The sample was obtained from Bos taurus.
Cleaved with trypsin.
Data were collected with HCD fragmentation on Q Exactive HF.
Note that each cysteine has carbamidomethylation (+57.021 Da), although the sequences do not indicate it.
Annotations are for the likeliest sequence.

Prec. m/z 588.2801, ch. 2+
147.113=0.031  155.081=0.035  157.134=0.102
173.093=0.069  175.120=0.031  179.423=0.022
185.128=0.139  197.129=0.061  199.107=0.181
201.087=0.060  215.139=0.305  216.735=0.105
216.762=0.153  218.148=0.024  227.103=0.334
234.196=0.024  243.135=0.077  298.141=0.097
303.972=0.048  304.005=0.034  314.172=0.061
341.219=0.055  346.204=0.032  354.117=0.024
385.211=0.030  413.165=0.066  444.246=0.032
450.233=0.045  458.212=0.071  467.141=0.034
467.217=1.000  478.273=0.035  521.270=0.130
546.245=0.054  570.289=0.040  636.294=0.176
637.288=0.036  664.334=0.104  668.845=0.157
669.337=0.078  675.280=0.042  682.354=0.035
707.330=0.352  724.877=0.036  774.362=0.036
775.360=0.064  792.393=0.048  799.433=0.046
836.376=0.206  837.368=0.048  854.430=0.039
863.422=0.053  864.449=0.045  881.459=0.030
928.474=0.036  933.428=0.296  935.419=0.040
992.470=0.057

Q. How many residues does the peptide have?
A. The peptide has 11 residues.

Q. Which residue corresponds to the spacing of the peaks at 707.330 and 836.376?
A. With a residue mass of 129.043, glutamate (E) matches the gap of 129.046.

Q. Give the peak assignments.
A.
- 175.120: y1
- 450.233: y4
- 521.270: y5
- 636.294: y6
- 707.330: y7
- 836.376: y8
- 933.428: y9
- 467.217: y9++
- 243.135: b2
- 458.212: y9-H2O++
- 637.288: b6-H2O
- 215.139: a2
- 155.081: internal-AT-H2O
- 173.093: internal-AT
- 199.107: internal-PE-CO
- 201.087: internal-EA
- 227.103: internal-PE
- 298.141: internal-PEA
- 413.165: internal-PEAD

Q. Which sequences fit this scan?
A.
  ELPEADATSSR 99%
Probably mixed in: LAEAQGEIAM[+15.9949]K (2+), giving y1 147.113, b2 185.128, b3 314.172, b4 385.211, y4 478.273, b6 570.289, y6 664.334, y7 792.393, y9 992.470